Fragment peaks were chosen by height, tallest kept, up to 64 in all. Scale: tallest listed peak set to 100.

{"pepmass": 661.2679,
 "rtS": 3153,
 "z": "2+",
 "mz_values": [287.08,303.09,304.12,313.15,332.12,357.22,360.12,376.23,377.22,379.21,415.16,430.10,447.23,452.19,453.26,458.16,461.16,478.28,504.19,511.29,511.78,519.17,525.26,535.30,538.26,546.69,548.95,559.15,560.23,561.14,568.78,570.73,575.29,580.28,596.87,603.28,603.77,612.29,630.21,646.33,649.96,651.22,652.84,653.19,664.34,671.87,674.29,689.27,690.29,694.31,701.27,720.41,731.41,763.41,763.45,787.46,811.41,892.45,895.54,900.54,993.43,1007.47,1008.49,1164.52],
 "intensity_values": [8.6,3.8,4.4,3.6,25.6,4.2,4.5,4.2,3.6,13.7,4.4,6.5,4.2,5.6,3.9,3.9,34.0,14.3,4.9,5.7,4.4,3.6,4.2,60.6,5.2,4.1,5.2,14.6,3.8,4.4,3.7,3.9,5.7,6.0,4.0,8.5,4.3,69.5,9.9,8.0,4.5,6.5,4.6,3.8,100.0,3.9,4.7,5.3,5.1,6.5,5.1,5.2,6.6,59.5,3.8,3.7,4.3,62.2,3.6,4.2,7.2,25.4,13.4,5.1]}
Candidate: S(+79.97)FDEVEGVFGR (0.99)
Molecular formula: C55H81N14O22P
Monoisotopic mass: 1320.5387 Da
Bond coverage: 7 of 10
Organism: Homo sapiens
Fragment matches:
287.08 → a2
332.12 → b3-H3PO4
379.21 → y3
430.10 → b3
461.16 → b4-H3PO4
478.28 → y4
535.30 → y5
559.15 → b4
560.23 → b5-H3PO4
612.29 → precursor-H3PO4++
646.33 → y6-H2O
664.34 → y6
689.27 → b6-H3PO4
763.41 → y7
892.45 → y8
1007.47 → y9

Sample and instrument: The sample comes from Homo sapiens. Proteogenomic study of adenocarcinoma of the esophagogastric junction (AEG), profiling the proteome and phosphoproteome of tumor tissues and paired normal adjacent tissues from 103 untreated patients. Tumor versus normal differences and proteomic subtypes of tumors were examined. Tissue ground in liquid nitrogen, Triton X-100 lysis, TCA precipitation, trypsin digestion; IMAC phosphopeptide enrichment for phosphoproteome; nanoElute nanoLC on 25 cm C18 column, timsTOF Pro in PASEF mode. Protease for the digest: trypsin.